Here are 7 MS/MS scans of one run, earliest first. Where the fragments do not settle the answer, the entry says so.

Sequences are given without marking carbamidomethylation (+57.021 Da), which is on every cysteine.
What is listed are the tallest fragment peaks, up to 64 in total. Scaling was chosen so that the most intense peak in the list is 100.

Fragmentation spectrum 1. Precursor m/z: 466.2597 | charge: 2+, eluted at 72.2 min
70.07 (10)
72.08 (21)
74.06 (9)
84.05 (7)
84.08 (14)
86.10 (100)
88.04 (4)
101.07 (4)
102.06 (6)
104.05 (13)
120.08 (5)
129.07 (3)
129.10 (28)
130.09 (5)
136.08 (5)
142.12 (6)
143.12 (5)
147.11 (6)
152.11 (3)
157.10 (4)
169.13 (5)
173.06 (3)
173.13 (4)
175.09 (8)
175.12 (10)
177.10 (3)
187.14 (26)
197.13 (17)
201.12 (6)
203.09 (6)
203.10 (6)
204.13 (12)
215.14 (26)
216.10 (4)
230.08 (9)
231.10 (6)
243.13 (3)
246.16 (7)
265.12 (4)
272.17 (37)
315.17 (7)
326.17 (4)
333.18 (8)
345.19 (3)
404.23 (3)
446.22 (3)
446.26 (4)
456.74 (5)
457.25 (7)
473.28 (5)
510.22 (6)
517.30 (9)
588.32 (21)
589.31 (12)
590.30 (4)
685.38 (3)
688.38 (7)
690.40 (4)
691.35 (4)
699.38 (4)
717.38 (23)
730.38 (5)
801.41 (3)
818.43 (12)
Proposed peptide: unidentified
Measured neutral mass: 930.505 Da

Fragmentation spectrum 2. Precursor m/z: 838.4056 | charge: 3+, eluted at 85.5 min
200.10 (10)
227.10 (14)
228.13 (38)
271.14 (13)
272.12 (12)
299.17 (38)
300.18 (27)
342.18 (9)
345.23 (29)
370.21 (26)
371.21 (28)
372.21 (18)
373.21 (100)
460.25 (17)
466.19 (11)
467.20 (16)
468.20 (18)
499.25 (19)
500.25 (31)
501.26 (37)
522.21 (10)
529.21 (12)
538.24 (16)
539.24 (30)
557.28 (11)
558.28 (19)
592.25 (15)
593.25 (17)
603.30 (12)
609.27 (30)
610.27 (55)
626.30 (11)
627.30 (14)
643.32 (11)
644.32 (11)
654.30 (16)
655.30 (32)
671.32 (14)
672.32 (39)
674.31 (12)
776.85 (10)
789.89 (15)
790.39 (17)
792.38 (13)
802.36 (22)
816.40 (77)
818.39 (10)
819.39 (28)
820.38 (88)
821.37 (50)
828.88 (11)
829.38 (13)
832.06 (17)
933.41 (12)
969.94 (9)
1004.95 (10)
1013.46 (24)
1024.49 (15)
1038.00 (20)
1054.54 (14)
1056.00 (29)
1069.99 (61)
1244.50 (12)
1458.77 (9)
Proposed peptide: unidentified
Measured neutral mass: 2512.195 Da

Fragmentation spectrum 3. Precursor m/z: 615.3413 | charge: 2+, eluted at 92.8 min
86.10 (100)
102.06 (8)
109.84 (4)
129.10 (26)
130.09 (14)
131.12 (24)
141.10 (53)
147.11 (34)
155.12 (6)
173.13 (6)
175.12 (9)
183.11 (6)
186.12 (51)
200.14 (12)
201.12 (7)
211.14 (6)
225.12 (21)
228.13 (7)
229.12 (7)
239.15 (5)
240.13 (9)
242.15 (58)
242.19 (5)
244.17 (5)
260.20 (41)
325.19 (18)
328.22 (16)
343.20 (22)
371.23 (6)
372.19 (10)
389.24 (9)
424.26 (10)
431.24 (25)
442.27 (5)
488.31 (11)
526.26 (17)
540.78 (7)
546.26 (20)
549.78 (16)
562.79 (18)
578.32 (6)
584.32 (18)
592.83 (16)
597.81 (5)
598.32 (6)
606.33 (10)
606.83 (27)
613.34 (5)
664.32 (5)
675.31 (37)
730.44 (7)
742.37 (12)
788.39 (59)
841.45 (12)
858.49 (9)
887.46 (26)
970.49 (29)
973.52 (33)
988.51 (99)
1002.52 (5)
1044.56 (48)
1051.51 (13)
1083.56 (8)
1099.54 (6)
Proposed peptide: GLAGVENVTELK, probability 0.30; or none of these, probability 0.70
Measured neutral mass: 1228.668 Da
Annotated peaks: Imm-L/I (86.10) | Imm-E (102.06) | y1-H2O (129.10) | y1-NH3 (130.09) | y1 (147.11) | internal AGV (228.13) | b3 (242.15) | y2-H2O (242.19) | y2 (260.20) | y6-H2O++ (343.20) | y3-H2O (371.23) | y3 (389.24) | y11-NH3++ (578.32) | prec-H2O++ (606.33) | prec-NH3++ (606.83) | b9 (841.45) | b10 (970.49) | b11 (1083.56)
Probably mixed in: IQTVLEDGGAAR [z=2] - y1 (175.12) | y5 (431.24) | b4 (442.27) | y6 (546.26) | y7 (675.31) | y8 (788.39) | y9 (887.46) | y10 (988.51)

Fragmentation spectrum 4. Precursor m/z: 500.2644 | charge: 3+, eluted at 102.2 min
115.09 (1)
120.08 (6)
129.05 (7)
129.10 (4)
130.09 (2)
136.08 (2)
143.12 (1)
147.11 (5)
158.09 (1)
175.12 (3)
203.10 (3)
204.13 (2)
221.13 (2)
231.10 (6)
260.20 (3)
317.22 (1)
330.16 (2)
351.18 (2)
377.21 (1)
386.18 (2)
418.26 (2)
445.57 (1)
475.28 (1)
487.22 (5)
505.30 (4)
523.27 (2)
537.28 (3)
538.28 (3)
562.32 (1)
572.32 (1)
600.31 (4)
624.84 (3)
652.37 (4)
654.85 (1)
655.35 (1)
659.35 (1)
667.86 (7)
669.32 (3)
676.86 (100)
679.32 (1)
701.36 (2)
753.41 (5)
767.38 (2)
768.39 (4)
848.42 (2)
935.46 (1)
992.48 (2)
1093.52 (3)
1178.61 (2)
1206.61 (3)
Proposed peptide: not identified
Measured neutral mass: 1497.771 Da

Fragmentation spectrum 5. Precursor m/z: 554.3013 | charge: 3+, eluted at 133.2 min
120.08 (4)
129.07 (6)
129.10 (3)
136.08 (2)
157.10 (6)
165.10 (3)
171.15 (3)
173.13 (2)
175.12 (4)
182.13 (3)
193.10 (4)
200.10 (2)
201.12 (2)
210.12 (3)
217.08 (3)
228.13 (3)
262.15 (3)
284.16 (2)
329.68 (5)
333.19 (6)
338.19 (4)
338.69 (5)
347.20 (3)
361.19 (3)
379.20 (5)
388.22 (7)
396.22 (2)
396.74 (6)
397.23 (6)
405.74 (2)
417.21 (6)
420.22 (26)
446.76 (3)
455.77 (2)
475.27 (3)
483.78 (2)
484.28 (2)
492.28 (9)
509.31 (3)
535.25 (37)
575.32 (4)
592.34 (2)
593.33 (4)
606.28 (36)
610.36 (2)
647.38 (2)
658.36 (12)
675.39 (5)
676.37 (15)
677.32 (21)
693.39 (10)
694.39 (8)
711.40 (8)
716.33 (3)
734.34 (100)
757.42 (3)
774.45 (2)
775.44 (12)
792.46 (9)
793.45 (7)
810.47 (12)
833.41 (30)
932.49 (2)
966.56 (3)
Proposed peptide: none found
Measured neutral mass: 1659.882 Da

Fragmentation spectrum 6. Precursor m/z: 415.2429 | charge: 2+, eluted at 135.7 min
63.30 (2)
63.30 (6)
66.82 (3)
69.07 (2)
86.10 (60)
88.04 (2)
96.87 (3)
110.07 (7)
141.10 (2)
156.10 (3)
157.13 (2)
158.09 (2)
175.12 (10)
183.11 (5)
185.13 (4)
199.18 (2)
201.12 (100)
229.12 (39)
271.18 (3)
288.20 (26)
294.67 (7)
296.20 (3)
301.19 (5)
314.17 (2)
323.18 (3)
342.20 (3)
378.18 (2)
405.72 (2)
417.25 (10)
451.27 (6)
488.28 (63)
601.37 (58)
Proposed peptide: DLIAEIR, probability 0.80; or none of these, probability 0.20
Measured neutral mass: 828.471 Da
Annotated peaks: Imm-L/I (86.10) | a1 (88.04) | internal IA-CO (157.13) | y1-NH3 (158.09) | y1 (175.12) | internal IA (185.13) | a2 (201.12) | b2 (229.12) | y2-NH3 (271.18) | y2 (288.20) | y5++ (301.19) | internal IAE (314.17) | b3 (342.20) | y3 (417.25) | y4 (488.28) | y5 (601.37)

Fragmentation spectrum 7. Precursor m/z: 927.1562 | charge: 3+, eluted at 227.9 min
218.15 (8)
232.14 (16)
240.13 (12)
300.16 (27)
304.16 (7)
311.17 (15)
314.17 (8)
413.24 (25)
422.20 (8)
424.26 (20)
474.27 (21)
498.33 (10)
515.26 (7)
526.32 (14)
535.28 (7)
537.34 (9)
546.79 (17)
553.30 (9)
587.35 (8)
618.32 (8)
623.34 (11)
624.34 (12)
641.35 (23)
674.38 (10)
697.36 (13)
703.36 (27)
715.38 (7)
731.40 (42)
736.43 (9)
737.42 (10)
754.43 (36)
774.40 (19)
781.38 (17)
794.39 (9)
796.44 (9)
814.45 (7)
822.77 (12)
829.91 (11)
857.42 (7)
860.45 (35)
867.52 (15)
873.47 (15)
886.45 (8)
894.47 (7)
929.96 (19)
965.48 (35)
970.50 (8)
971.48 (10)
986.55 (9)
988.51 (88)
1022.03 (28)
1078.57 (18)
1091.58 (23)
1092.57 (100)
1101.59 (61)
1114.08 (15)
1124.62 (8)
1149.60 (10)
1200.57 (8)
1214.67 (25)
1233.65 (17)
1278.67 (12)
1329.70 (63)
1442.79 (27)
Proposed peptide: GTGLWTVVTALQM[Oxidation]GASVPTIYASLNGR, probability 0.45; or none of these, probability 0.55
Measured neutral mass: 2778.447 Da
Annotated peaks: y2 (232.14) | b4-H2O (311.17) | b5 (515.26) | b7-H2O (697.36) | y14++ (703.36) | b7 (715.38) | b8-H2O (796.44) | b8 (814.45) | y10 (1091.58)
Probably mixed in: GLELLDLIQEGSLGLER [z=2] - b3 (300.16) | y2 (304.16) | b4 (413.24) | y4 (474.27) | b5 (526.32) | y5 (587.35) | b6 (641.35) | y6 (674.38) | y7 (731.40) | b7 (754.43) | y8 (860.45) | b8 (867.52) | y9 (988.51) | y10 (1101.59) | b10 (1124.62) | y11 (1214.67) | y12 (1329.70) | y13 (1442.79)

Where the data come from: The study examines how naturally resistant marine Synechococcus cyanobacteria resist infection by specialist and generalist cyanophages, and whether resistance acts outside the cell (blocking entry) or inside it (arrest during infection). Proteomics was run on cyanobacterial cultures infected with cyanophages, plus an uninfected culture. Experimental condition: organism: Synechococcus; treatment: cyanophage infection. Protease for the digest: trypsin. MS2 spectra: HCD, acquired on Q Exactive.